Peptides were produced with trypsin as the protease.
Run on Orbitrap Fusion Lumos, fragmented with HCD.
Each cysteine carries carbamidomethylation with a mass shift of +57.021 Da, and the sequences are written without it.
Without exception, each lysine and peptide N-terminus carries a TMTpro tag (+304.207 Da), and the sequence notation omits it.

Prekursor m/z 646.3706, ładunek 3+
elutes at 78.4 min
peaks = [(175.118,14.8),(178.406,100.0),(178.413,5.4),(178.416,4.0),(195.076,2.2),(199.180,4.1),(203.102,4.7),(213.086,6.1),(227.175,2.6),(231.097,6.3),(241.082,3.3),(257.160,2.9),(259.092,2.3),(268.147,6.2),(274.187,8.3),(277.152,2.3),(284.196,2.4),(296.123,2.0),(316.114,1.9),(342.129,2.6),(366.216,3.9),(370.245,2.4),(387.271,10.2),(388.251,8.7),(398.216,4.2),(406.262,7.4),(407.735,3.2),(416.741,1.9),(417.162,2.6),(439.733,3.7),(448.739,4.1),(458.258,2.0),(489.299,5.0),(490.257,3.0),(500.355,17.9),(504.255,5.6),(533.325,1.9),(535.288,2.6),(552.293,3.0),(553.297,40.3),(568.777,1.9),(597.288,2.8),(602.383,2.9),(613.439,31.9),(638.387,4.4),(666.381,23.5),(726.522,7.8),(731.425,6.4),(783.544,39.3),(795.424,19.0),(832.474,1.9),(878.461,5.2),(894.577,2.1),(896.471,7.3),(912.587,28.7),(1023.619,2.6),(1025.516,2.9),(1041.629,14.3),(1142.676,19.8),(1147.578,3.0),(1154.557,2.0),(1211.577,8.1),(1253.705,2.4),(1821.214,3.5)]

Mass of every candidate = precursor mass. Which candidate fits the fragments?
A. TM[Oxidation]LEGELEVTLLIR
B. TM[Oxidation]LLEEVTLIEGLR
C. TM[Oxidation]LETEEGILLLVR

C, peptide TM[Oxidation]LETEEGILLLVR.

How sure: high
Peaks accounted for:
  175.12 y1
  274.19 y2
  387.27 y3
  500.36 y4
  613.44 y5
  726.52 y6
  783.54 y7
  912.59 y8
  1041.63 y9
  1142.68 y10
  406.26 b1
  553.30 b2
  666.38 b3
  795.42 b4
  896.47 b5
  1025.52 b6
  1154.56 b7
  1211.58 b8
  257.16 y2-NH3
  370.25 y3-NH3
  894.58 y8-H2O
  1023.62 y9-H2O
  1253.71 y11-H2O
  489.30 b2-CH4SO
  535.29 b2-H2O
  602.38 b3-CH4SO
  731.43 b4-CH4SO
  832.47 b5-CH4SO
  878.46 b5-H2O
  1147.58 b8-CH4SO
  638.39 a3
  199.18 internal IL-CO
  203.10 internal ET-CO
  213.09 internal ET-H2O
  227.18 internal IL
  231.10 internal ET
  241.08 internal EE-H2O
  259.09 internal EE
  284.20 internal GIL
  316.11 internal EEG
  417.16 internal TEEG